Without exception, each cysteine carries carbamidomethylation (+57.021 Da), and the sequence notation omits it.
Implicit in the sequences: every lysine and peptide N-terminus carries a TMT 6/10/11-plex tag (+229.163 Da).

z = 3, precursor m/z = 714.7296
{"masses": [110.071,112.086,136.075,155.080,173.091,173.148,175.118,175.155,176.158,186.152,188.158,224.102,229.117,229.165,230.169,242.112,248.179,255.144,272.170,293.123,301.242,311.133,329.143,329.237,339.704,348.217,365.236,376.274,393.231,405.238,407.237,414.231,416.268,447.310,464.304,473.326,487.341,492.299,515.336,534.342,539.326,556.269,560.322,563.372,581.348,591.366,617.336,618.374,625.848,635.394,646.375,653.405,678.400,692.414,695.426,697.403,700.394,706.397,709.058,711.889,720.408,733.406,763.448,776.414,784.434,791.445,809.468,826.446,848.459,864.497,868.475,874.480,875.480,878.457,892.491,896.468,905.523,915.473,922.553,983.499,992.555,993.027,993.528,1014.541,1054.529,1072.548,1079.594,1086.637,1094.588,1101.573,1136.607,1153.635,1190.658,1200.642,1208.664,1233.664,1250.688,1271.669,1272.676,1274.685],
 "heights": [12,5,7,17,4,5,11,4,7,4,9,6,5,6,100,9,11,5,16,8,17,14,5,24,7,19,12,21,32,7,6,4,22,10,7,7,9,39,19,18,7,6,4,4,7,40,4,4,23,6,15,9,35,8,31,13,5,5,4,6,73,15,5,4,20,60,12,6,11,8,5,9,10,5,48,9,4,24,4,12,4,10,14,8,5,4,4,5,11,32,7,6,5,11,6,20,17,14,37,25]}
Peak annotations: {"imm(R-NH3)": 112.086, "imm(Y)": 136.075, "internal PG": 155.080, "internal AT": 173.091, "y(1)": 175.118, "internal PGS-H2O": 224.102, "internal VE": 229.117, "whole tag": 230.169, "internal PGS": 242.112, "y(2)-NH3": 255.144, "y(2)": 272.170, "internal PGSS": 329.143, "y(6)-NH3 2+": 339.704, "y(6) 2+": 348.217, "a(1)": 365.236, "b(1)": 393.231, "y(7) 2+": 405.238, "a(2)": 464.304, "b(2)": 492.299, "internal PGSSLN": 556.269, "a(3)": 563.372, "y(5)-NH3": 581.348, "b(3)": 591.366, "y(12)-NH3 2+": 617.336, "y(12) 2+": 625.848, "y(6)-NH3": 678.400, "a(4)": 692.414, "y(6)": 695.426, "p-NH3 3+": 709.058, "y(14) 2+": 711.889, "b(4)": 720.408, "a(5)": 763.448, "y(15) 2+": 776.414, "b(5)": 791.445, "y(7)": 809.468, "a(6)": 864.497, "b(6)-H2O": 874.480, "y(17) 2+": 875.480, "b(6)": 892.491, "y(8)-NH3": 905.523, "y(8)": 922.553, "y(9)-NH3": 992.555, "y(10)-NH3": 1079.594, "y(11)-NH3": 1136.607, "y(11)": 1153.635, "y(12)-NH3": 1233.664, "y(12)": 1250.688}
ID: YVVEATPGSSLNPGLRPR (99%)
Modified residues: only the fixed ones | Calculated mass: 2141.1796 Da | Error: -5.9 ppm | Bond coverage: 12 of 17 | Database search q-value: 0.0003 | Residues the ladder does not order: G8-S10, P13-R16

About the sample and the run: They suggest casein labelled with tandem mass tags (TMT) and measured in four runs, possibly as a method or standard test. Peptides were generated by digestion with trypsin. Fragmentation used: HCD.